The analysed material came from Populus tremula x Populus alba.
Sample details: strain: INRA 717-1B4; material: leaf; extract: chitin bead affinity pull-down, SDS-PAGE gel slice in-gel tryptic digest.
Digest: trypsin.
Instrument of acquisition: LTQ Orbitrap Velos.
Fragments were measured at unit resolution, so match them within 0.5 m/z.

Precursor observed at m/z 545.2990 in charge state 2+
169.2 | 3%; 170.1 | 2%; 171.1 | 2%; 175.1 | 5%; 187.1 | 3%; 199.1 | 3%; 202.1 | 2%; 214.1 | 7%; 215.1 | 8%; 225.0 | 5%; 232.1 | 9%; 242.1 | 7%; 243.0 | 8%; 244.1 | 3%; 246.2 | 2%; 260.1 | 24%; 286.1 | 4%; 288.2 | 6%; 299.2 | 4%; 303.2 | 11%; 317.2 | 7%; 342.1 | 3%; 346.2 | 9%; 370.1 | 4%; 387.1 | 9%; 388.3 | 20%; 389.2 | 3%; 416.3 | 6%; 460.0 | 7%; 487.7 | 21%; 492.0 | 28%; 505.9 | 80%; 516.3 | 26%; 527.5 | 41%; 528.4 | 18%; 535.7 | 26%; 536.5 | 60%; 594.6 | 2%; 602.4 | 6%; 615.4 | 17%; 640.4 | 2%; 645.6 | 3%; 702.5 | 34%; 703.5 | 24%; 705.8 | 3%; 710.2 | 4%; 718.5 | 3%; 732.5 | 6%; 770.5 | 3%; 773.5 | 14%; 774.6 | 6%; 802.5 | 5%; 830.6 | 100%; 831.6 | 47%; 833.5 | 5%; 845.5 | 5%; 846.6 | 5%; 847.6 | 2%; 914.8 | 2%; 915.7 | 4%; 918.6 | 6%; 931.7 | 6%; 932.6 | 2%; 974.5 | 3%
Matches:
1. (+57.02)-TTGASVEVLR | moderate
Measured neutral mass: 1088.583 Da
Marked peaks: {"y1": 175.1, "a2": 232.1, "b2": 260.1, "y2": 288.2, "b3-H2O": 299.2, "b3": 317.2, "b4": 388.3, "b4+i": 389.2, "y4": 516.3, "p-H2O^2": 536.5, "y5": 615.4, "y6": 702.5, "y7": 773.5, "b8": 802.5, "y8": 830.6, "y8+i": 831.6, "b9": 915.7, "y9": 931.7, "y9+i": 932.6}